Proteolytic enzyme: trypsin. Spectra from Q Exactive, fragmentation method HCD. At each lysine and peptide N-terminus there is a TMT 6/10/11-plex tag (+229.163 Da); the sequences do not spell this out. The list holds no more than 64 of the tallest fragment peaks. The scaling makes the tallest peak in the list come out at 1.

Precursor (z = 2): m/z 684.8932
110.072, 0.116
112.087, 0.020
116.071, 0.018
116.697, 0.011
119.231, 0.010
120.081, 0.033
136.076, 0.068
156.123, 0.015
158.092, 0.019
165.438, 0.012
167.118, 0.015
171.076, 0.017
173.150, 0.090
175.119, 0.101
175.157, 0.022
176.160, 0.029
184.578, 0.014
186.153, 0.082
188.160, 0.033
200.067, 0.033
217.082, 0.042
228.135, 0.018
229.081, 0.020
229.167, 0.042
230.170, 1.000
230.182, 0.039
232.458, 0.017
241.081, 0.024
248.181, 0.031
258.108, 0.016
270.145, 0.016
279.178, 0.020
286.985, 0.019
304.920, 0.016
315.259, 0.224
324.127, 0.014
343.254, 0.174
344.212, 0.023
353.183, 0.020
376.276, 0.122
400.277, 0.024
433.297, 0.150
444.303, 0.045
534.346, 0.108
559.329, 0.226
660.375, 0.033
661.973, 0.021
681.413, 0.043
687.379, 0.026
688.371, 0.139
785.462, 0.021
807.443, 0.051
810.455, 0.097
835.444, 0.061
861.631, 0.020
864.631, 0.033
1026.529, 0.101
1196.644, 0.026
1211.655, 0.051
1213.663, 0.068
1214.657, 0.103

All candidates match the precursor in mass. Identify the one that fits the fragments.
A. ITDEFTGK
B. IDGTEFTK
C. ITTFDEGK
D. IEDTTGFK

Final answer: A, ITDEFTGK. Matching the b and y ions to the spectrum gives 11 for A, 3 for B, 6 for C and 5 for D.

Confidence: 0.99
Matched peaks: 120.081 -> immonium F | 230.170 -> cleaved tag | 315.259 -> a1 | 343.254 -> b1 | 376.276 -> y1 | 433.297 -> y2 | 444.303 -> b2 | 534.346 -> y3 | 559.329 -> b3 | 660.375 -> a4 | 681.413 -> y4 | 688.371 -> b4 | 807.443 -> a5 | 810.455 -> y5 | 835.444 -> b5 | 1026.529 -> y7